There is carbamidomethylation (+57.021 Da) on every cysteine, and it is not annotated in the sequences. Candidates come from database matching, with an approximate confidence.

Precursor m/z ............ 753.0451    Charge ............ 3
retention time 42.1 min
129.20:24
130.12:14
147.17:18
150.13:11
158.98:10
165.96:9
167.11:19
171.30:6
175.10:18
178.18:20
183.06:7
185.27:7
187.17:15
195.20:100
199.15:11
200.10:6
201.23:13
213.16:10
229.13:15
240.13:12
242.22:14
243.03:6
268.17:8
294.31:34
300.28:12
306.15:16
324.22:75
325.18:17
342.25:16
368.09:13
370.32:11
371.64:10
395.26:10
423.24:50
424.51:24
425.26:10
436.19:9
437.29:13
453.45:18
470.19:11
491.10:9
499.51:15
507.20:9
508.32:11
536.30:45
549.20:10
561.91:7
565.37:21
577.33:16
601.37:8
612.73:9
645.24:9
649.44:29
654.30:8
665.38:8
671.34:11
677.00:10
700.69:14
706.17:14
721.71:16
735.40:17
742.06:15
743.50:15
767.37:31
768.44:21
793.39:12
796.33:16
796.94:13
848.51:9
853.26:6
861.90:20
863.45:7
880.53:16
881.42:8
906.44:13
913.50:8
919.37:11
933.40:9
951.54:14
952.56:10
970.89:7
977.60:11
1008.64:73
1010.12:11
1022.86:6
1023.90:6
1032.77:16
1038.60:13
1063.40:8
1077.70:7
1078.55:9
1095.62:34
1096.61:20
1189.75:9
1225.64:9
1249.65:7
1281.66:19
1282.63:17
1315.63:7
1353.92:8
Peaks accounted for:
* 147.17 = y1
* 294.31 = y2
* 565.37 = y4
* 767.37 = y6
* 880.53 = y7
* 951.54 = y8
* 1038.60 = y9
* 1095.62 = y10
* 1281.66 = y12
* 677.00 = y13^2+
* 195.20 = b2
* 324.22 = b3
* 423.24 = b4
* 536.30 = b5
* 649.44 = b6
* 848.51 = b8
* 453.45 = b9^2+
* 129.20 = y1-18
* 863.45 = y7-17
* 1077.70 = y10-18
* 1078.55 = y10-17
* 306.15 = b3-18
* 601.37 = b13-18^2+
* 167.11 = a2
* 395.26 = a4
* 508.32 = a5 or b11-18^2+
* 612.73 = y11^2+ or y18^3+
* 881.42 = y7 13C
* 952.56 = y8 13C
* 1096.61 = y10 13C
* 1282.63 = y12 13C
ID: GHEVIIQAGAGEGSAISDRDFK
Estimated confidence: 99%
Modifications: none | Precursor mass error: -0.0 ppm | Protein match: Alanine dehydrogenase (ald, A0QVQ8) | Protein's organism: Mycolicibacterium smegmatis | Order not fixed by the main ion series: G1-H2, Q7-A8, G11-E12, S17-D18, R19-D20

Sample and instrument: Sample origin: Mycolicibacterium smegmatis. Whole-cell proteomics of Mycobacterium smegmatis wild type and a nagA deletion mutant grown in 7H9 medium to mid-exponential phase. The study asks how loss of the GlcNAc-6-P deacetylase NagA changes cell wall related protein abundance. Sample details: material: whole cells; medium: Middlebrook 7H9; time: mid-exponential phase (OD600 0.8); genotype: wild type. Peptides were produced with trypsin as the protease. Instrument of acquisition: Orbitrap Fusion. Fragments were measured at unit resolution, so match them within 0.5 m/z.